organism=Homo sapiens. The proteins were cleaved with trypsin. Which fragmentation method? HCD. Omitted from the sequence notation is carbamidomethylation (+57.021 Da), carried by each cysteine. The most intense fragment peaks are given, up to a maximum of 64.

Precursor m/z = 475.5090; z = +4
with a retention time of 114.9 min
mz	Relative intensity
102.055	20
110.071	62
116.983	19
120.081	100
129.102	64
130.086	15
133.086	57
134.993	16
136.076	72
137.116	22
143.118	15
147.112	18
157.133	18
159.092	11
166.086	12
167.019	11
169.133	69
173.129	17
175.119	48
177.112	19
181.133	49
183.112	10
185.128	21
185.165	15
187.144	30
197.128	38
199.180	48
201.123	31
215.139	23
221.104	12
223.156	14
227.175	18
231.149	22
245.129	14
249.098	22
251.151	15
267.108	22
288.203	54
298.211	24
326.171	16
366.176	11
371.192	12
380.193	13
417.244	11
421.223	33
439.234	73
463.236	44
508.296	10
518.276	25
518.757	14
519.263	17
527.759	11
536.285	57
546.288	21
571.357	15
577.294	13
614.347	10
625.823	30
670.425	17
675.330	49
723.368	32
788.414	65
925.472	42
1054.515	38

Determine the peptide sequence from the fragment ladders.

The neutral mass calculated from the precursor m/z 475.5090 and charge 4+ is 1898.007 Da.

y series read C-terminus first; origin at water plus a proton (19.018):
y1 175.119: +156.101 = R
y2 288.203: +113.084 = L/I
y3 417.244: +129.041 = E
y4 546.288: +129.044 = E
y5 675.330: +129.042 = E
y6 788.414: +113.084 = L/I
y7 925.472: +137.058 = H
y8 1054.515: +129.043 = E
Intact peptide (MH+) less the final y ion: 844.50 = a stretch of undetermined residues

b series | from N-terminus | start H+ (1.007):
b? 439.234: +438.227 = a stretch of undetermined residues
b? 536.285: +97.051 = P

b 536.285 plus y 1054.515 differs from the neutral mass plus two protons by 309.22 = a stretch of undetermined residues

The steps fix {438.227}P{309.22}EHLEEELR, where a mass stands for residues that they leave open. Each L may be isoleucine.

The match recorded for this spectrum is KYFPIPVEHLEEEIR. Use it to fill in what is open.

Gap 438.227 -> KYF (438.227)
Gap 309.22 -> IPV (309.205)
Calculated mass 1897.994 Da; observed 1898.007 Da.

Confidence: almost certain, 99%
Ions assigned:
102.055,Imm-E
110.071,Imm-H
120.081,Imm-F
136.076,Imm-Y
169.133,int PV-CO
175.119,y1+
197.128,int PV
223.156,int HL-CO
245.129,int FP
249.098,int EH-H2O
251.151,int HL
267.108,int EH
288.203,y2+
326.171,int PVE
366.176,int VEH
380.193,int EHL
417.244,y3+
421.223,b3-H2O+
439.234,b3+
463.236,y7++
518.276,b4-H2O+
518.757,y8-H2O++
519.263,b4-NH3+
527.759,y8++
536.285,b4+
546.288,y4+
577.294,y9++
625.823,y10++
675.330,y5+
788.414,y6+
925.472,y7+
1054.515,y8+